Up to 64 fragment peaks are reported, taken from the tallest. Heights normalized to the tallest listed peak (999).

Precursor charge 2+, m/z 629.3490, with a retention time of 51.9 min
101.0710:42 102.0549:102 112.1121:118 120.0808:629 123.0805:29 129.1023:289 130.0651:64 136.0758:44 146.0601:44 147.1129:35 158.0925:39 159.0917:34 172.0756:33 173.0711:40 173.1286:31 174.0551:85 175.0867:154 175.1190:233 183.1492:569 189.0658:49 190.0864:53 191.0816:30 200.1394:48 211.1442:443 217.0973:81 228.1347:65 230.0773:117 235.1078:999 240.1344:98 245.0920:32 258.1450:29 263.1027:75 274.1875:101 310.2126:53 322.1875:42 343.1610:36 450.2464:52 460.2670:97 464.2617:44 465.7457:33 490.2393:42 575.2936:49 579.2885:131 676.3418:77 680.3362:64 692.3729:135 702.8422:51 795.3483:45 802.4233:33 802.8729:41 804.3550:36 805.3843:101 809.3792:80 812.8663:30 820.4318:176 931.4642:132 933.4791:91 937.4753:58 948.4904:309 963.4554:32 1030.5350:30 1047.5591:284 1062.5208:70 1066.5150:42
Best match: [Delta:H(2)C(2)]-ALVQQLEQFR [80%]
Precursor neutral mass: 1256.683 Da
Peak assignments: y(1)+ = 175.12, y(2)+ = 322.19, y(3)+ = 450.25, y(4)+ = 579.29, y(5)+ = 692.37, y(6)+ = 820.43, y(7)+ = 948.49, y(8)+ = 1047.56, b(2)+ = 211.14, b(3)+ = 310.21, y(1)-NH3+ = 158.09, y(6)-H2O+ = 802.42, y(7)-NH3+ = 931.46, y(7)-H2O++ = 465.75, y(8)-NH3+ = 1030.54, a(2)+ = 183.15, int. VQ-CO = 200.14, int. VQ = 228.13, imm(Q) = 101.07, imm(E) = 102.05, imm(F) = 120.08

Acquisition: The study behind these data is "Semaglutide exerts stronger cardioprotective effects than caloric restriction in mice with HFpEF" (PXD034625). The material is from Mus musculus. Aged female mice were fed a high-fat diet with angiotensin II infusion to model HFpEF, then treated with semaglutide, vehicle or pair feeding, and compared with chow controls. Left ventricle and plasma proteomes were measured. Proteins from plasma digested with trypsin, peptides fractionated offline (Dionex Ultimate 3000), separated by Easy-nLC 1200 and measured on Orbitrap Exploris 480 or Q Exactive HF; DDA library runs, DIA for samples. The sample: material: blood plasma. Digested with trypsin. Fragmentation by HCD.